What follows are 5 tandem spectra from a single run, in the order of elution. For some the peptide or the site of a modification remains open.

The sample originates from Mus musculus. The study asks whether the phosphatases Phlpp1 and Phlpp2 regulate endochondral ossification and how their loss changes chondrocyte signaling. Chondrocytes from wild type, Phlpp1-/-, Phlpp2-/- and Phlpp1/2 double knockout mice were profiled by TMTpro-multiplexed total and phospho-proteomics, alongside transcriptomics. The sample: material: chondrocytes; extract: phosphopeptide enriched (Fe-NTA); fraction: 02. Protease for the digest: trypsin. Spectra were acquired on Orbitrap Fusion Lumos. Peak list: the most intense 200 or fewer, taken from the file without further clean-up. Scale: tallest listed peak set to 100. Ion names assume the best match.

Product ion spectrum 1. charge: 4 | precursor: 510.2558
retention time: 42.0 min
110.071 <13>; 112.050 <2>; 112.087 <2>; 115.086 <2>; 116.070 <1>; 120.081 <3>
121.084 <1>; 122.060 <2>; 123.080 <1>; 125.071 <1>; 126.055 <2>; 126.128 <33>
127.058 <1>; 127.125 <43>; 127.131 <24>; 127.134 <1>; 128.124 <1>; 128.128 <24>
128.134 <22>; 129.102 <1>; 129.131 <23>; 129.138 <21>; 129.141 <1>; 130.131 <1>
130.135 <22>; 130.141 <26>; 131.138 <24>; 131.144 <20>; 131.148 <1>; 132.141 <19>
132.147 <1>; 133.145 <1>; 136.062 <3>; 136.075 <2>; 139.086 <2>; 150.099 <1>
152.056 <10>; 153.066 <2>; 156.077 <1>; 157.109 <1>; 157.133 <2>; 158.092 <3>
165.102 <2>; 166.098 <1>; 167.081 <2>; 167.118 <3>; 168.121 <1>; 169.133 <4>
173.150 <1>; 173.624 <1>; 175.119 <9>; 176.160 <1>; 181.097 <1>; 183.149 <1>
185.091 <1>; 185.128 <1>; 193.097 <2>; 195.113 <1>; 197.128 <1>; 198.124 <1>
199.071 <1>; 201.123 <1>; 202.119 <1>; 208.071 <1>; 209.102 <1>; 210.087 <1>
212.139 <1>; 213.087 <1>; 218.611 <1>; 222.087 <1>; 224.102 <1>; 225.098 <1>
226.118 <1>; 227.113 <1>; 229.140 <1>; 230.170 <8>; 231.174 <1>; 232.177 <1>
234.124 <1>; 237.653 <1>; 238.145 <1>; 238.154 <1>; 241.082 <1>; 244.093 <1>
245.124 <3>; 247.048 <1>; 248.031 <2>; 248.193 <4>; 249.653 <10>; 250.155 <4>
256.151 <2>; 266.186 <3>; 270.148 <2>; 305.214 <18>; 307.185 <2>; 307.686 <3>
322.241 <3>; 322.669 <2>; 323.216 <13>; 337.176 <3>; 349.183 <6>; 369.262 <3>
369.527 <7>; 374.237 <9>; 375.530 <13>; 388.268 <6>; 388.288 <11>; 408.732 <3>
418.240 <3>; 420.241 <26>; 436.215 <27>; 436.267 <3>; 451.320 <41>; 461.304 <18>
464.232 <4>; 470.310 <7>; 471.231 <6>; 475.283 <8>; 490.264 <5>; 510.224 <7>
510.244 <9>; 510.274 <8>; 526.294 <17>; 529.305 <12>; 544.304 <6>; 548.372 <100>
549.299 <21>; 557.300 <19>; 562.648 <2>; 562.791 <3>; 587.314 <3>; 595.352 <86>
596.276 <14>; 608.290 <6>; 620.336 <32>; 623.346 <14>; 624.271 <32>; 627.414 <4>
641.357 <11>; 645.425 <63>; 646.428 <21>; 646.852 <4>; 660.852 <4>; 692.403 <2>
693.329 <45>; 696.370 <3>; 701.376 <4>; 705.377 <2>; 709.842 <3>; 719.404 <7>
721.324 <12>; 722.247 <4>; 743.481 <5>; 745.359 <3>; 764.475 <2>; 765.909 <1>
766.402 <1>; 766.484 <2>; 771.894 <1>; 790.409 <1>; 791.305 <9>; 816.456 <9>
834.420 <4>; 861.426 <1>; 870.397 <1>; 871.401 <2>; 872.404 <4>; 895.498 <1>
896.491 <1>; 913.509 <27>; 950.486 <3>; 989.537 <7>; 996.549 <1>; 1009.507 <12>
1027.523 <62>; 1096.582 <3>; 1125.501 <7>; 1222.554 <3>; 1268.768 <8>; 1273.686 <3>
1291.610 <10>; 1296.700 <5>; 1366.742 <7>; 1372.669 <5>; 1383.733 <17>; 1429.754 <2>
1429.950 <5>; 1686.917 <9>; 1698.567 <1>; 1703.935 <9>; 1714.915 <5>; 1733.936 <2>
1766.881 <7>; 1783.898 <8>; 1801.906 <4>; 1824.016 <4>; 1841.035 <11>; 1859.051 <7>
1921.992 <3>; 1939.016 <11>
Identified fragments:
175.119 → y1+
349.183 → y3+
436.215 → y4+
218.611 → y4++
549.299 → y5+
620.336 → y6+
719.404 → y7+
816.456 → y8+
408.732 → y8++
913.509 → y9+
420.241 → b1+
557.300 → b2+
1125.501 → b7+
1222.554 → b8+
709.842 → b10++
745.359 → b11++
157.109 → y1-H2O+
158.092 → y1-NH3+
245.124 → y2-NH3+
895.498 → y9-H2O+
896.491 → y9-NH3+
996.549 → y10-H2O+
1296.700 → y13-H2O+
1383.733 → y14-H3PO4+
270.148 → b2-H2O++
1027.523 → b7-H3PO4+
562.791 → b8-H3PO4++
660.852 → b10-H3PO4++
696.370 → b11-H3PO4++
529.305 → a2+
110.071 → imm(H)
112.087 → imm(R-NH3)
305.214 → whole tag
126.128 → tag reporter
127.125 → tag reporter
127.131 → tag reporter
127.134 → tag reporter
128.124 → tag reporter
128.128 → tag reporter
128.134 → tag reporter
129.131 → tag reporter
129.138 → tag reporter
129.141 → tag reporter
130.131 → tag reporter
130.135 → tag reporter
130.141 → tag reporter
131.138 → tag reporter
131.144 → tag reporter
131.148 → tag reporter
132.141 → tag reporter
132.147 → tag reporter
133.145 → tag reporter
Candidates, best first:
  (tmtpro)-N(deam)HS(ph)GSRTPPVALSSSR: 0.90
Modifications: a TMTpro tag on the N-terminus, deamidation on N1 and phosphorylation on S3
Bond coverage: 10 of 15
Source protein: Serine/arginine repetitive matrix protein 2 (Srrm2, Q8BTI8)

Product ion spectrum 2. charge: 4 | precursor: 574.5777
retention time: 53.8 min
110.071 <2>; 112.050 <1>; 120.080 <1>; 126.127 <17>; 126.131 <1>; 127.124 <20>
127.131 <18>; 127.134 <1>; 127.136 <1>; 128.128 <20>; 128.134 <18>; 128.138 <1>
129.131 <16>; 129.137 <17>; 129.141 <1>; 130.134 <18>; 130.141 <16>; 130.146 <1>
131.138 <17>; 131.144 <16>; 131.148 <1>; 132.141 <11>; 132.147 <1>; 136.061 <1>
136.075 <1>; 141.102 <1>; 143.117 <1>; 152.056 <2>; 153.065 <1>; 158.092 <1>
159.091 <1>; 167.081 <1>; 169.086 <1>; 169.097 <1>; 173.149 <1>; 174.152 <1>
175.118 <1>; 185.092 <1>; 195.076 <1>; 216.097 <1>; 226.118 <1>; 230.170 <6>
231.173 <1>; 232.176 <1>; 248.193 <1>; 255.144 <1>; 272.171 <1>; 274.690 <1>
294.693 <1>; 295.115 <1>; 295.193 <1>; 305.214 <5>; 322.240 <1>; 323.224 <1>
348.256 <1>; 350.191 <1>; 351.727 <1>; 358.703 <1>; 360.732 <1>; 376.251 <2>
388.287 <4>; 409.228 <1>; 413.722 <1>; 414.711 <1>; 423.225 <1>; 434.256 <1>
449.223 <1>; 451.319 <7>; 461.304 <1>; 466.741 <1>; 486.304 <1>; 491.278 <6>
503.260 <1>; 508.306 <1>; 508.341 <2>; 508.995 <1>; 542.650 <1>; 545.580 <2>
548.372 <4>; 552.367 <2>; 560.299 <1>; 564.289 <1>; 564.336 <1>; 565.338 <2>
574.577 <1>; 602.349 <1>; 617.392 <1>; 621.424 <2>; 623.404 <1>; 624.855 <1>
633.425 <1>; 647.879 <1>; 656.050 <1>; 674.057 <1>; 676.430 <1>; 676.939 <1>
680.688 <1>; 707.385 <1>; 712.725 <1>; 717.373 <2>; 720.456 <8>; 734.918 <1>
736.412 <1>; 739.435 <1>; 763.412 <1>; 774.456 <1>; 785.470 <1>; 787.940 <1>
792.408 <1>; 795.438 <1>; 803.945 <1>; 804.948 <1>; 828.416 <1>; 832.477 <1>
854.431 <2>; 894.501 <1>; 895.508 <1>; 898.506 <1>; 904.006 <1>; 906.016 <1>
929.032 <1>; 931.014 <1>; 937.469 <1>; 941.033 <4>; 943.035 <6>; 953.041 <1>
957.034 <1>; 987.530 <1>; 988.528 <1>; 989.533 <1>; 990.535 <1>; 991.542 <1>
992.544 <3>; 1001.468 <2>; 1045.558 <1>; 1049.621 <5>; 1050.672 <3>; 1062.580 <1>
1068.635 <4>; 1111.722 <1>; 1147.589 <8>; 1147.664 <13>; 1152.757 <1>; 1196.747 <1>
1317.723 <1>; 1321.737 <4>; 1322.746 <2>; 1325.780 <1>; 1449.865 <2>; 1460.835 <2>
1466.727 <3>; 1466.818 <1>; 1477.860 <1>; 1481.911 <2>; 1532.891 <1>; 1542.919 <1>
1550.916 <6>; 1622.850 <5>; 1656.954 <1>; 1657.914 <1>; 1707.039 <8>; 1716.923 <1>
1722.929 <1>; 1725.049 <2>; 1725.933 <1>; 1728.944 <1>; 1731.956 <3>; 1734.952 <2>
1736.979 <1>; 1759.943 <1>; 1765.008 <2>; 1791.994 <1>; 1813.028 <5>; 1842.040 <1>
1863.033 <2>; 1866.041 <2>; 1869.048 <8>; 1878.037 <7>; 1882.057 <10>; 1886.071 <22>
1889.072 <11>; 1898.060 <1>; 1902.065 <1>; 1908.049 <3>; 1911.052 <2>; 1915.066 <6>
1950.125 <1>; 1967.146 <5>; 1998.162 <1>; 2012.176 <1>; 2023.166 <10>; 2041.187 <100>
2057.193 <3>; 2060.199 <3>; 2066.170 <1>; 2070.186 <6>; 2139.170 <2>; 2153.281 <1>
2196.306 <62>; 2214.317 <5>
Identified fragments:
451.319 → y1+
552.367 → y2+
623.404 → y3+
720.456 → y4+
360.732 → y4++
1152.757 → y5+
633.425 → y6++
676.939 → y7++
1481.911 → y8+
602.349 → y10+++
376.251 → b1+
491.278 → b2+
351.727 → y4-H2O++
1707.039 → y10-H3PO4+
894.501 → y10-NH3++
560.299 → b3-H3PO4+
358.703 → b4-H3PO4++
423.225 → b5-H3PO4++
466.741 → b6-H3PO4++
1045.558 → b7-H3PO4+
1477.860 → b8-H3PO4+
739.435 → b8-H3PO4++
348.256 → a1+
574.577 → prec++++
305.214 → whole tag
126.127 → tag reporter
126.131 → tag reporter
127.124 → tag reporter
127.131 → tag reporter
127.134 → tag reporter
127.136 → tag reporter
128.128 → tag reporter
128.134 → tag reporter
128.138 → tag reporter
129.131 → tag reporter
129.137 → tag reporter
129.141 → tag reporter
130.134 → tag reporter
130.141 → tag reporter
130.146 → tag reporter
131.138 → tag reporter
131.144 → tag reporter
131.148 → tag reporter
132.141 → tag reporter
132.147 → tag reporter
Candidates, best first:
  (tmtpro)-ADS(ph)RESLK(tmtpro)PATK(tmtpro): 0.85
  (tmtpro)-ADSRES(ph)LK(tmtpro)PATK(tmtpro): 0.05
The site of the modification is ambiguous.
Modifications: a TMTpro tag on the N-terminus, phosphorylation on S3, a TMTpro tag on K8 and a TMTpro tag on K12
Bond coverage: 10 of 11
Source protein: Microtubule-associated protein 1B (Map1b, P14873)

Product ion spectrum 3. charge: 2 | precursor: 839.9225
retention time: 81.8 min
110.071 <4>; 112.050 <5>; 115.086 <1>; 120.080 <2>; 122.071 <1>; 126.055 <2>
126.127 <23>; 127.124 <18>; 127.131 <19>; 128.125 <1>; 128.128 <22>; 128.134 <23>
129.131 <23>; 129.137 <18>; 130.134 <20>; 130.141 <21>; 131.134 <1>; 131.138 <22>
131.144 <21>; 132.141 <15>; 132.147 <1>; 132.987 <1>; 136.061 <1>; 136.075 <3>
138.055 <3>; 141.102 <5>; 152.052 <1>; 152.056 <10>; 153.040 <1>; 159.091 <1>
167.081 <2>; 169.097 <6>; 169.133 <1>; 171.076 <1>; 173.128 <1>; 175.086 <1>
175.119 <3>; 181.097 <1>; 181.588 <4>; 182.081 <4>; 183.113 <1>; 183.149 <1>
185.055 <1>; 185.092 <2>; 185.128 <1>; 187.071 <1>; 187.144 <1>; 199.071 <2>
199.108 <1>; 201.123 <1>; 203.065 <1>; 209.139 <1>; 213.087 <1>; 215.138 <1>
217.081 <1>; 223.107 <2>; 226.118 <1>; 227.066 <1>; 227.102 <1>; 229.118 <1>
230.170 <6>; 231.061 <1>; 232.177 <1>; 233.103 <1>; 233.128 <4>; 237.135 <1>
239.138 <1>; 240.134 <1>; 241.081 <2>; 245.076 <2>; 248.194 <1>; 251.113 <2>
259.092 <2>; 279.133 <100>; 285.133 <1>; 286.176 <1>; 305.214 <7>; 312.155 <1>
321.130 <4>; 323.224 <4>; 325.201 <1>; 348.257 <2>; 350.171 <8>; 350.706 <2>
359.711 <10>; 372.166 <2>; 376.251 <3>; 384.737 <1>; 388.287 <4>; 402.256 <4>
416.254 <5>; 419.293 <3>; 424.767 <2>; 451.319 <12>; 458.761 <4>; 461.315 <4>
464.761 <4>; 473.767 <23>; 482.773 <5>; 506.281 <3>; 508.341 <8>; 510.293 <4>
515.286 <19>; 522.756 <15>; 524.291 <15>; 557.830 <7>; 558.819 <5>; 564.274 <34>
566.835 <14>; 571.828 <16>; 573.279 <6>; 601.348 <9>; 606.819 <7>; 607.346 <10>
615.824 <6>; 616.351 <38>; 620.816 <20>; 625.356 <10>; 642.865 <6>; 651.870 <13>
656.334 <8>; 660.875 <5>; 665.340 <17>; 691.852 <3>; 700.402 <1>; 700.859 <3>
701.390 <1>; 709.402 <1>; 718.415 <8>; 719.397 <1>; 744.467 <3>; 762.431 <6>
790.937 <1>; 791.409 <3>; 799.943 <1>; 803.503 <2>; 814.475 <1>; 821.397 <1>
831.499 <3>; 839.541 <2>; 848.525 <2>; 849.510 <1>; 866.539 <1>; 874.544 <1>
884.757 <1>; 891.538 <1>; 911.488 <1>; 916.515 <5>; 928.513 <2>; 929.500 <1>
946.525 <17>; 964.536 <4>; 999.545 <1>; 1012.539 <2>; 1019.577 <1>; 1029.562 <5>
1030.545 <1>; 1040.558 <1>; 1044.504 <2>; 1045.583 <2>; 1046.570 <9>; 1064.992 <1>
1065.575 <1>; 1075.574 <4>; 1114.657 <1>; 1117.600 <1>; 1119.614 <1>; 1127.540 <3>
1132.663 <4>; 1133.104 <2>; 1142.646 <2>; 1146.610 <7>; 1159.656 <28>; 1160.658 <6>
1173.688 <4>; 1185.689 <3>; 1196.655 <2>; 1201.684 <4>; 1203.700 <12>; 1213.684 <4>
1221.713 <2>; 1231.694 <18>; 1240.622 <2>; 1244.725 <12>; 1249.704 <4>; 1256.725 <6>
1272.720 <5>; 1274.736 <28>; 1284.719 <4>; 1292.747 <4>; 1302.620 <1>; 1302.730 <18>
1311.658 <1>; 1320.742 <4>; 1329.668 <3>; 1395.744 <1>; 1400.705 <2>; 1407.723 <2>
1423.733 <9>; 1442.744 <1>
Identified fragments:
182.081 → y1+
279.133 → y2+
350.171 → y3+
461.315 → b1+
1044.504 → b6+
522.756 → b6++
573.279 → b7++
1329.668 → b9+
665.340 → b9++
1400.705 → b10+
700.859 → b10++
718.415 → b4-H3PO4+
831.499 → b5-H3PO4+
946.525 → b6-H3PO4+
473.767 → b6-H3PO4++
1127.540 → b7-H2O+
524.291 → b7-H3PO4++
564.274 → b7-H2O++
1240.622 → b8-H2O+
620.816 → b8-H2O++
1231.694 → b9-H3PO4+
1311.658 → b9-H2O+
616.351 → b9-H3PO4++
656.334 → b9-H2O++
1302.730 → b10-H3PO4+
651.870 → b10-H3PO4++
691.852 → b10-H2O++
700.402 → b11-H3PO4++
790.937 → prec-H3PO4++
141.102 → int(AP-CO)
169.097 → int(AP)
185.128 → int(LA)
187.144 → int(TL-CO)
199.071 → int(DT-H2O)
201.123 → int(LD-CO)
215.138 → int(TL)
217.081 → int(DT)
229.118 → int(LD)
240.134 → int(AAP)
286.176 → int(TLA)
136.075 → imm(Y)
305.214 → whole tag
126.127 → tag reporter
127.124 → tag reporter
127.131 → tag reporter
128.125 → tag reporter
128.128 → tag reporter
128.134 → tag reporter
129.131 → tag reporter
129.137 → tag reporter
130.134 → tag reporter
130.141 → tag reporter
131.134 → tag reporter
131.138 → tag reporter
131.144 → tag reporter
132.141 → tag reporter
132.147 → tag reporter
Candidates, best first:
  (tmtpro)-RTSS(ph)LDTLAAPY: 0.55
  (tmtpro)-RTS(ph)SLDTLAAPY: 0.35
  (tmtpro)-RT(ph)SSLDTLAAPY: 0.10
The site of the modification is ambiguous.
Source protein: Protein FAM117B (Fam117b, Q3U3E2)

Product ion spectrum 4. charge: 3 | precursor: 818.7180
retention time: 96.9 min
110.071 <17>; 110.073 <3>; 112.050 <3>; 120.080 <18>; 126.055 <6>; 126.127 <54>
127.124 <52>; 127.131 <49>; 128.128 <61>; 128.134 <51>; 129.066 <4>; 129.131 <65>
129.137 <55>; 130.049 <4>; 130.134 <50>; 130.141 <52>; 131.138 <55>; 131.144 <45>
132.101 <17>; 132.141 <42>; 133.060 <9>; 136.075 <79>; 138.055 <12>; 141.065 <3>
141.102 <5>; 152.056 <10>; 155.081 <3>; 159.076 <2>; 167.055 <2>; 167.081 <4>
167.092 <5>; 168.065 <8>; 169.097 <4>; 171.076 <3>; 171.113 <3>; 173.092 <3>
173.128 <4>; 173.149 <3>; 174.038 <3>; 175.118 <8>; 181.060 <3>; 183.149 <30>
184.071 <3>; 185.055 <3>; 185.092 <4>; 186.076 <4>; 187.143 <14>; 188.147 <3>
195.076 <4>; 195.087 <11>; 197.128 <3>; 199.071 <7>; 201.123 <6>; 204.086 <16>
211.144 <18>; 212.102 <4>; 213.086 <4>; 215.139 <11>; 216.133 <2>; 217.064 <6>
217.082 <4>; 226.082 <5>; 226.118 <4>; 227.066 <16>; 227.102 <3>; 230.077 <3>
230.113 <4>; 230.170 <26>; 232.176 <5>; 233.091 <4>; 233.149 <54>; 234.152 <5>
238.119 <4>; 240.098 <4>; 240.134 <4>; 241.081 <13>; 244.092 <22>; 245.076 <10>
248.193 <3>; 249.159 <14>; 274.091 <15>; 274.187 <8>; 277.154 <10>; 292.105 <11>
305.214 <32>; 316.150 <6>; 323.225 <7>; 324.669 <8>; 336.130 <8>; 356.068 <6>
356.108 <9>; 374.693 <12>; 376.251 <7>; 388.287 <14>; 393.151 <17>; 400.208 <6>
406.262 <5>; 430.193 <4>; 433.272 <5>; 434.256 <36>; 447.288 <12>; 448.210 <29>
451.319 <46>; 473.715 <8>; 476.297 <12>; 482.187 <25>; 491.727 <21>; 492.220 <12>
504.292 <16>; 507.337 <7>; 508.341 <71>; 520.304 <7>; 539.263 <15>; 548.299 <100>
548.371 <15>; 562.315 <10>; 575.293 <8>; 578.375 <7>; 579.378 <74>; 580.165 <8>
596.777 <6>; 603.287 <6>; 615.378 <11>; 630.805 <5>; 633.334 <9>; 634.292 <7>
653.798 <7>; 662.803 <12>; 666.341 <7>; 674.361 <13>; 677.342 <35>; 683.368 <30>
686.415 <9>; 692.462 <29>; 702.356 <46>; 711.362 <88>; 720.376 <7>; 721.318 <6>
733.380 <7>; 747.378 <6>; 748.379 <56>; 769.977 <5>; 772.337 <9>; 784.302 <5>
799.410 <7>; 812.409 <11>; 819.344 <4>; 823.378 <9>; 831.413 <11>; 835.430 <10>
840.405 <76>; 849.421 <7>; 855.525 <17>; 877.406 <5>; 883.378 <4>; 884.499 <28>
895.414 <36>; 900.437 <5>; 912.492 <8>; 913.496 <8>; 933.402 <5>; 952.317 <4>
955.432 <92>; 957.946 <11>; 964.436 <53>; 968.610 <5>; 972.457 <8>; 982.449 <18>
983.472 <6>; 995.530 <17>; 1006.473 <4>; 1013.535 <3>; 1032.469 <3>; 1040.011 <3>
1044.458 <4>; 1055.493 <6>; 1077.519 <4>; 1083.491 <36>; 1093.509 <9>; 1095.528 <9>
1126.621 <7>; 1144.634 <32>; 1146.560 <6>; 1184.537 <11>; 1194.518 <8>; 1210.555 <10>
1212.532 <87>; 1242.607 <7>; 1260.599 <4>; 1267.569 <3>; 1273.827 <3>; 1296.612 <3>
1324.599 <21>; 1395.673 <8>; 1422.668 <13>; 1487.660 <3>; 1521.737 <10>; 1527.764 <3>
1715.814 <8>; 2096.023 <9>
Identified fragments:
233.149 → y2+
933.402 → y8+
1032.469 → y9+
1242.607 → y11+
434.256 → b1+
548.299 → b2+
711.362 → b3+
840.405 → b4+
955.432 → b5+
1083.491 → b6+
1212.532 → b7+
1422.668 → b9+
1521.737 → b10+
1715.814 → b12+
215.139 → y2-H2O+
721.318 → y6-H2O+
835.430 → y8-H3PO4+
1144.634 → y11-H3PO4+
823.378 → b4-NH3+
1194.518 → b7-H2O+
406.262 → a1+
520.304 → a2+
683.368 → a3+
812.409 → a4+
1055.493 → a6+
1184.537 → a7+
504.292 → int(PLVGH)
633.334 → int(PLVGHE)
110.071 → imm(H)
136.075 → imm(Y)
305.214 → whole tag
126.127 → tag reporter
127.124 → tag reporter
127.131 → tag reporter
128.128 → tag reporter
128.134 → tag reporter
129.131 → tag reporter
129.137 → tag reporter
130.134 → tag reporter
130.141 → tag reporter
131.138 → tag reporter
131.144 → tag reporter
132.141 → tag reporter
234.152 → y2+ 13C
Candidates, best first:
  (tmtpro)-ENYEDQEPLVGHES(ph)PITL: 0.99
Modifications: a TMTpro tag on the N-terminus and phosphorylation on S14
Bond coverage: 11 of 17
Source protein: 182 kDa tankyrase-1-binding protein (Tnks1bp1, P58871)
Termini: one end was not made by the enzyme

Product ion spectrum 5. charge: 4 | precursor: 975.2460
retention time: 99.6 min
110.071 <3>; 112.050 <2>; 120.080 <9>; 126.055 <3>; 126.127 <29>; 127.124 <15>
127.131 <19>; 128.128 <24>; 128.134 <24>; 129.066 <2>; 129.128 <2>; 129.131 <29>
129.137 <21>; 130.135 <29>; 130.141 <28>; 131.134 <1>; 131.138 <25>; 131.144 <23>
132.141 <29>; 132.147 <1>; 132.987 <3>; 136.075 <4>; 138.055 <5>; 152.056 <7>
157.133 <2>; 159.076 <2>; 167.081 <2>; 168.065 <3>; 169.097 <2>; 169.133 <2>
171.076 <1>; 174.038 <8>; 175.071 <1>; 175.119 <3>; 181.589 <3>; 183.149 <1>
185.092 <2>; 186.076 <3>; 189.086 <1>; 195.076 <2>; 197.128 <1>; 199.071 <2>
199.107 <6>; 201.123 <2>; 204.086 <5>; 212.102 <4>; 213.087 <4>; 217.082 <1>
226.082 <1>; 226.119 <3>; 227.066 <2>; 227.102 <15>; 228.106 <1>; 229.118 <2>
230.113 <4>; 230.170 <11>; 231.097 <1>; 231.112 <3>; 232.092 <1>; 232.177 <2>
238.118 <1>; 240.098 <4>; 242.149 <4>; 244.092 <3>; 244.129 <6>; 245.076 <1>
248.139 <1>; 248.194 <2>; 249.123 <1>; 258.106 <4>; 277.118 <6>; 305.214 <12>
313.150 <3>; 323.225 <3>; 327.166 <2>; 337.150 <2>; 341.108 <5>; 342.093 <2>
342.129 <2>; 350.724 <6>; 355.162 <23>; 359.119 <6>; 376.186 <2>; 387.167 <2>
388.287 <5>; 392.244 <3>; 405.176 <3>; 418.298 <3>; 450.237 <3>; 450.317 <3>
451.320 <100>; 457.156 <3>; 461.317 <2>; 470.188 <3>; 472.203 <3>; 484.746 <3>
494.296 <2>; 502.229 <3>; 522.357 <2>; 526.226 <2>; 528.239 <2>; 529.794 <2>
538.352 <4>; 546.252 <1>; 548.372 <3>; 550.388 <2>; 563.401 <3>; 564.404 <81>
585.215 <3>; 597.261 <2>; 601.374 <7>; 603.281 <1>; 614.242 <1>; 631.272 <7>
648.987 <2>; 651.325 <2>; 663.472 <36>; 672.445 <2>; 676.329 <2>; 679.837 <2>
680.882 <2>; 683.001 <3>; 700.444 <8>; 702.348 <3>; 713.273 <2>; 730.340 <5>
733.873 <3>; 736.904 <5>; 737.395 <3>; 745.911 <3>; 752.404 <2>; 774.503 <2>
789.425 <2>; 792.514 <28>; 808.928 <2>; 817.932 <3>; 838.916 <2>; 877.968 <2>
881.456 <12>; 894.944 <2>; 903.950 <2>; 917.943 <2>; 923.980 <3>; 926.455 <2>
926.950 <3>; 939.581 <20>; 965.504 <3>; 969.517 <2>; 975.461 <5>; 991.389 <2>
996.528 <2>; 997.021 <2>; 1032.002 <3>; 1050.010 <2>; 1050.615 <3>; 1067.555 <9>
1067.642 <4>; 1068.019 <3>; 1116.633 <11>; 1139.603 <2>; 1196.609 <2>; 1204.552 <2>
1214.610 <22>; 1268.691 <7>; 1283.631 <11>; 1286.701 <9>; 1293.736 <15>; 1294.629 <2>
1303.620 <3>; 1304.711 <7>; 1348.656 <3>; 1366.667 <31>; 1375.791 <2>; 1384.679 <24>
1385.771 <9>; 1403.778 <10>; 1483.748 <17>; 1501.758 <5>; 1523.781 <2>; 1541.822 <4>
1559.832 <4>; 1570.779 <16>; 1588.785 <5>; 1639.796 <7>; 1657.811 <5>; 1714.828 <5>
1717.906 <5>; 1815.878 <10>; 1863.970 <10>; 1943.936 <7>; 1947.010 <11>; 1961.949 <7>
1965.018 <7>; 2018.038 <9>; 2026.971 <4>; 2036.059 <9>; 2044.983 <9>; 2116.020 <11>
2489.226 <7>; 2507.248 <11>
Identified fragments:
451.320 → y1+
564.404 → y2+
663.472 → y3+
792.514 → y4+
939.581 → y5+
1067.642 → y6+
1293.736 → y8+
1523.781 → y10+
461.317 → b1+
450.237 → b5++
1214.610 → b8+
651.325 → b9++
1501.758 → b11+
1588.785 → b12+
1961.949 → b16+
1032.002 → b17++
774.503 → y4-H2O+
1050.615 → y6-NH3+
881.456 → b5-H2O+
484.746 → b6-H2O++
1067.555 → b7-H2O+
1283.631 → b9-H2O+
1384.679 → b10-H2O+
1483.748 → b11-H2O+
1570.779 → b12-H2O+
1657.811 → b13-H2O+
1714.828 → b14-H2O+
1815.878 → b15-H2O+
1943.936 → b16-H2O+
2044.983 → b17-H2O+
2116.020 → b18-H2O+
159.076 → int(GT)
171.076 → int(TS-H2O)
175.071 → int(SS)
185.092 → int(DP-CO)
189.086 → int(TS)
199.071 → int(ES-H2O)
199.107 → int(PE-CO)
201.123 → int(VT)
212.102 → int(TQ-H2O)
213.087 → int(DP)
217.082 → int(ES)
227.102 → int(PE)
229.118 → int(VE)
230.113 → int(TQ)
232.092 → int(SSG)
240.098 → int(EQ-H2O)
242.149 → int(IQ)
244.092 → int(QD)
249.123 → int(FE-CO)
258.106 → int(EQ)
277.118 → int(FE)
337.150 → int(PEQ-H2O)
342.129 → int(DPE)
355.162 → int(PEQ)
359.119 → int(QDD)
376.186 → int(FEV)
387.167 → int(EQF-H2O)
405.176 → int(EQF)
457.156 → int(DDPE)
470.188 → int(DPEQ)
472.203 → int(IQDD)
502.229 → int(PEQF)
631.272 → int(PEQFE)
730.340 → int(PEQFEV)
120.080 → imm(F)
305.214 → whole tag
126.127 → tag reporter
127.124 → tag reporter
127.131 → tag reporter
128.128 → tag reporter
128.134 → tag reporter
129.128 → tag reporter
129.131 → tag reporter
129.137 → tag reporter
130.135 → tag reporter
130.141 → tag reporter
131.134 → tag reporter
131.138 → tag reporter
131.144 → tag reporter
132.141 → tag reporter
132.147 → tag reporter
228.106 → int(PE) 13C
Candidates, best first:
  (tmtpro)-RC(triox)SVTSVESTVSSGTQTAIQDDPEQFEVIK(tmtpro): 0.35